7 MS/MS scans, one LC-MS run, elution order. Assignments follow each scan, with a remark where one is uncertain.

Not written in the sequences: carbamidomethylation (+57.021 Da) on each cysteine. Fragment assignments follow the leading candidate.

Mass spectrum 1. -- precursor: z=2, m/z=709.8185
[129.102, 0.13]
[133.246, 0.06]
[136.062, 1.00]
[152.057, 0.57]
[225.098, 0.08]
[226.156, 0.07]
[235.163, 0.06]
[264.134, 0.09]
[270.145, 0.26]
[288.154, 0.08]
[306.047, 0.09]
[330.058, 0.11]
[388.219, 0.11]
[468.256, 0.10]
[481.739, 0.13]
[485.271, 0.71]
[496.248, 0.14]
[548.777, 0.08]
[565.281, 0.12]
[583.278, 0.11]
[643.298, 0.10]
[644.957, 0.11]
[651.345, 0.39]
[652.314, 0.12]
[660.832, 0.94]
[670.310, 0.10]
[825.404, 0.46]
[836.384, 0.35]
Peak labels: y4 = 388.22, y5 +P = 485.27, b3 +SSI = 288.15, b5 +AH = 496.25, b6 +S = 583.28, b7 +S = 670.31, y1-H2O = 129.10, y7-H3PO4 = 651.35, y9-H3PO4 = 825.40, y10-H3PO4²⁺ = 481.74, b3-H2O = 270.15, b6-H2O = 565.28, b9-H3PO4 = 836.38, a5 = 468.26, p-H3PO4²⁺ = 660.83, HS internal = 225.10
Best candidate: SSIAHSSPS[Phospho]PPGSK
Est. probability: 0.98
Other candidates: -
Modified residues: phosphorylation on S9 | Chemical formula: C56H92N17O24P | Monoisotopic mass: 1417.6239 Da | Protein: TOX high mobility group box family member 2 (TOX2, Q96NM4)

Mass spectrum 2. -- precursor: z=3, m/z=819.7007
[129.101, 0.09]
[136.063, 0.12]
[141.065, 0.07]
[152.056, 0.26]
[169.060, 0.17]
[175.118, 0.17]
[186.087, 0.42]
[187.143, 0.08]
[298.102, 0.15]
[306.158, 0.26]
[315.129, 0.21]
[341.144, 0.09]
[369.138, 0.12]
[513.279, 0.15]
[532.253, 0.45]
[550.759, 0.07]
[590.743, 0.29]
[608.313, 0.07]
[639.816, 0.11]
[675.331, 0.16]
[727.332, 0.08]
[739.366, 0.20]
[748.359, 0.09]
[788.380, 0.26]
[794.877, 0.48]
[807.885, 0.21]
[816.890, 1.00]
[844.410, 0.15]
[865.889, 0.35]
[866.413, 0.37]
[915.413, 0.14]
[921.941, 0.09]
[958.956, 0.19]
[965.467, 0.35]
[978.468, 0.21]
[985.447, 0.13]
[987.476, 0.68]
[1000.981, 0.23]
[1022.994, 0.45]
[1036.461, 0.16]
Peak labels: y1 +R = 175.12, y2 +M = 306.16, y4 +PE = 532.25, y16²⁺ = 915.41, y19²⁺ +GGQ = 1036.46, b2 +AN = 186.09, b3 +E = 315.13, b8 = 727.33, y11-H3PO4²⁺ = 639.82, y12-H3PO4²⁺ = 675.33, y14-H3PO4²⁺ = 788.38, y15-H3PO4²⁺ = 816.89, y18-H3PO4²⁺ = 958.96, y19-H3PO4²⁺ = 987.48, y20-H3PO4²⁺ = 1022.99, b2-NH3 = 169.06, b3-NH3 = 298.10, b4-NH3 = 369.14
Best candidate: ANEAGGQVGPEAPRPPETS[Phospho]PEMR
Est. probability: 0.85
Other candidates: ANEAGGQVGPEAPRPPET[Phospho]SPEMR, probability 0.10
Positional isomers that this scan does not fully resolve.
Modified residues: phosphorylation on S19 | Chemical formula: C98H158N31O39PS | Monoisotopic mass: 2456.0792 Da | Protein: EH domain-binding protein 1-like protein 1 (EHBP1L1, Q8N3D4)

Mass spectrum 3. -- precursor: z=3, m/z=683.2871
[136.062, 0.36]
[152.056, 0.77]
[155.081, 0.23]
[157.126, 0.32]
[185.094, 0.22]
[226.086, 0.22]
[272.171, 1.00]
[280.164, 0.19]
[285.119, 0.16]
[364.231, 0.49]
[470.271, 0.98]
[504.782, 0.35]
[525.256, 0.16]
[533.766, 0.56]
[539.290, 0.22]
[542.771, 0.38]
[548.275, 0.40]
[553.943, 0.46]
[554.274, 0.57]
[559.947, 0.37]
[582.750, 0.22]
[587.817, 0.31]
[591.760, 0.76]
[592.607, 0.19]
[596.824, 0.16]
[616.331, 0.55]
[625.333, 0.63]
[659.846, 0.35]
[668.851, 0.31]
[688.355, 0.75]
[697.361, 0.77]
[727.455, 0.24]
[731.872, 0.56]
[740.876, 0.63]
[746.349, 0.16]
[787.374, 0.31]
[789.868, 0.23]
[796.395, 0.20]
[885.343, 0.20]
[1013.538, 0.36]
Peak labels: y2 +PR = 272.17, y6 = 727.46, y6²⁺ = 364.23, y8²⁺ +PD = 470.27, y14²⁺ = 746.35, y15²⁺ +S = 789.87, y9-H3PO4²⁺ = 504.78, y11-H3PO4²⁺ = 596.82, y12-H3PO4²⁺ = 625.33, y13-H3PO4²⁺ = 668.85, y14-H3PO4²⁺ = 697.36, y15-H3PO4²⁺ = 740.88
Best candidate: S[Phospho]SSQSGSGPSS[Phospho]PDSVLRPR
Est. probability: 0.45
Other candidates: SS[Phospho]SQSGSGPSS[Phospho]PDSVLRPR, probability 0.30; SSS[Phospho]QSGSGPSS[Phospho]PDSVLRPR, probability 0.20
Positional isomers that this scan does not fully resolve.
Protein: Leucine-rich repeat and calponin homology domain-containing protein 4 (LRCH4, O75427)

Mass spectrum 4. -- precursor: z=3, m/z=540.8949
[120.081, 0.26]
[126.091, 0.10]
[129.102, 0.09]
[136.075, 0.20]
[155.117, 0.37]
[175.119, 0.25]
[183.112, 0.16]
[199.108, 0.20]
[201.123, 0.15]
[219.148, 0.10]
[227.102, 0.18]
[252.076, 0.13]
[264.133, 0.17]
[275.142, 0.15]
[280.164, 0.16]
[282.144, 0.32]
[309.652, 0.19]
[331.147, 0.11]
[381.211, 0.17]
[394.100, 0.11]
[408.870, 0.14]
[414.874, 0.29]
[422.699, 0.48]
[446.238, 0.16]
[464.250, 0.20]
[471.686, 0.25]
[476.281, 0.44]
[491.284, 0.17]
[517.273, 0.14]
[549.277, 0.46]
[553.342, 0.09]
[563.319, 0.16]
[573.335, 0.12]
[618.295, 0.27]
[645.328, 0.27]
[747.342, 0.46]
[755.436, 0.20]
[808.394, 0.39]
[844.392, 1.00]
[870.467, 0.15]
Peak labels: y1 +R = 175.12, y4 +PNY = 549.28, y4²⁺ = 275.14, y7²⁺ +PES[Phospho] = 471.69, y5-H3PO4 = 618.30, y5-H3PO4²⁺ = 309.65, y6-H3PO4 = 747.34, y7-H3PO4 = 844.39, y7-H3PO4²⁺ = 422.70, b2-H3PO4 = 183.11, b3-H3PO4 = 280.16, b4-H3PO4 = 381.21, PT internal = 199.11, TV internal = 201.12, PE internal = 227.10, PES[Phospho] internal = 394.10, imm(Y) = 136.08
Best candidate: S[Phospho]LPTTVPES[Phospho]PNYR
Est. probability: 0.45
Other candidates: SLPTT[Phospho]VPES[Phospho]PNYR, probability 0.25; SLPT[Phospho]TVPES[Phospho]PNYR, probability 0.25
Positional isomers that this scan does not fully resolve.
Protein: La-related protein 1 (LARP1, Q6PKG0)

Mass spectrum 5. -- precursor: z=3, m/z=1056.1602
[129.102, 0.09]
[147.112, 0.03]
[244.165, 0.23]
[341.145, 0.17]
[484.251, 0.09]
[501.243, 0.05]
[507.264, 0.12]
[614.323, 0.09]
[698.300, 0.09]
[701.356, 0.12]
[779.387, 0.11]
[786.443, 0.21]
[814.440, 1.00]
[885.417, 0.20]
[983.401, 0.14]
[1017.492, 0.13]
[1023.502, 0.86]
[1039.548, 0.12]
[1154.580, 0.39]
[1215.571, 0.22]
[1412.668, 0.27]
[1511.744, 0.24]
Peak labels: y1 +K = 147.11, y2 +P = 244.17, y10 = 983.40, b4 = 501.24, b5 +L = 614.32, b6 +S = 701.36, b7 +L = 814.44, b9 +PQ = 1039.55, b10 +D = 1154.58, b13 +LED = 1511.74, y1-H2O = 129.10, y6-H3PO4 = 484.25, y10-H3PO4 = 885.42, y11-H3PO4²⁺ = 507.26, y13-H3PO4 = 1215.57, y16-H3PO4²⁺ = 779.39, a7 = 786.44, p-H3PO4³⁺ = 1023.50, PQD internal = 341.15, PQDLED internal = 698.30
Best candidate: RSQELSLPQDLEDTQLSDKGCLAGGGS[Phospho]PK
Est. probability: 0.90
Other candidates: -
Modified residues: phosphorylation on S27 | Chemical formula: C127H213N38O52PS | Monoisotopic mass: 3165.4649 Da | Protein: Caspase recruitment domain-containing protein 9 (CARD9, Q9H257)

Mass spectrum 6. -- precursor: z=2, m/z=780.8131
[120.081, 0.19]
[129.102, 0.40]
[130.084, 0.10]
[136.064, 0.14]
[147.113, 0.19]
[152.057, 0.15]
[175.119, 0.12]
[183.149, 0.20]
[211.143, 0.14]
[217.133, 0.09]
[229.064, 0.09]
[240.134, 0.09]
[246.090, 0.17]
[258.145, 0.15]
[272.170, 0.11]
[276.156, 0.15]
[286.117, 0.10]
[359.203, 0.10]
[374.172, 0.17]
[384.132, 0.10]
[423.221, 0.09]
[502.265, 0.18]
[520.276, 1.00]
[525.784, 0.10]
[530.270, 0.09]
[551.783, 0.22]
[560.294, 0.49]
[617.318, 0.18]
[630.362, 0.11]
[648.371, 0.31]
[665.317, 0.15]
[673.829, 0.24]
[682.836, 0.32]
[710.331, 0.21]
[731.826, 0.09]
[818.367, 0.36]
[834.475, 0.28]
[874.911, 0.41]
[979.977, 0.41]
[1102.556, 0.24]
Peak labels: y1 +K = 147.11, y2 +E = 276.16, y3 +F = 423.22, y4 +P = 520.28, y5 +K = 648.37, y7 +SV = 834.48, b2 +MN = 246.09, y1-H2O = 129.10, y1-NH3 = 130.08, y2-H2O = 258.15, y4-H2O = 502.27, y5-H2O = 630.36, y9-H3PO4²⁺ = 525.78, b2-NH3 = 229.06, p-H3PO4²⁺ = 731.83, PFE internal = 374.17, imm(F) = 120.08
Best candidate: MNS[Phospho]S[Phospho]FSVKPFEK
Est. probability: 0.95
Other candidates: -
Modified residues: phosphorylation on S3 and phosphorylation on S4 | Chemical formula: C63H99N15O25P2S | Monoisotopic mass: 1559.6132 Da | Protein: C-myc promoter-binding protein (DENND4A, Q7Z401)

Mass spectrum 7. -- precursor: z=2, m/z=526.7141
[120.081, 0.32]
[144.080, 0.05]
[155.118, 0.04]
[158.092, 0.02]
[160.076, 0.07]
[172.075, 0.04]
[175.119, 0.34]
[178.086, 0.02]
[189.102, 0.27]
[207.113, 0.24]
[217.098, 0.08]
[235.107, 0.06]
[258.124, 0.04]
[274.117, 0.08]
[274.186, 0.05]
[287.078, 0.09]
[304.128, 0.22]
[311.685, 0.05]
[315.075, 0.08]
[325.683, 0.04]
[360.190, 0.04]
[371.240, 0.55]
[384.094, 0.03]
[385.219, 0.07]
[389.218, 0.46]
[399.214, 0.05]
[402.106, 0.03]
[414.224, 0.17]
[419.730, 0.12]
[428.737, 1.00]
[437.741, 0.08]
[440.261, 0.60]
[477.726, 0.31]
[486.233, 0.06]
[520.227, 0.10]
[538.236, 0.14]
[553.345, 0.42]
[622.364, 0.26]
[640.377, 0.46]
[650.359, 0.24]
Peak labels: y1 +R = 175.12, y2 +V = 274.19, y3 +P = 371.24, y4 +S[Phospho] = 538.24, b2 +S[Phospho]F = 315.08, b3 +S = 402.11, y1-NH3 = 158.09, y4-H3PO4 = 440.26, y4-H2O = 520.23, y5-H3PO4 = 553.35, y6-H3PO4 = 640.38, b2-H3PO4 = 217.10, b3-H3PO4 = 304.13, b3-H2O = 384.09, a2 = 287.08, p-H3PO4²⁺ = 477.73, FS-CO internal = 207.11, FS internal = 235.11, imm(F) = 120.08
Best candidate: S[Phospho]FSIS[Phospho]PVR
Est. probability: 0.99
Other candidates: -
Modified residues: phosphorylation on S1 and phosphorylation on S5 | Chemical formula: C40H67N11O18P2 | Monoisotopic mass: 1051.4141 Da | Protein: Protein SON (SON, P18583)

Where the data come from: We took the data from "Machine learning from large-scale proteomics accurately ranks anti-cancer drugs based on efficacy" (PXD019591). Biological source: Homo sapiens. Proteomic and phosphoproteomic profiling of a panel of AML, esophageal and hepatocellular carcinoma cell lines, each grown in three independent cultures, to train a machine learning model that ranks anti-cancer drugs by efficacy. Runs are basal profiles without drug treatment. The peptides come from proteins digested with trypsin. The peptides were measured on Q Exactive Plus.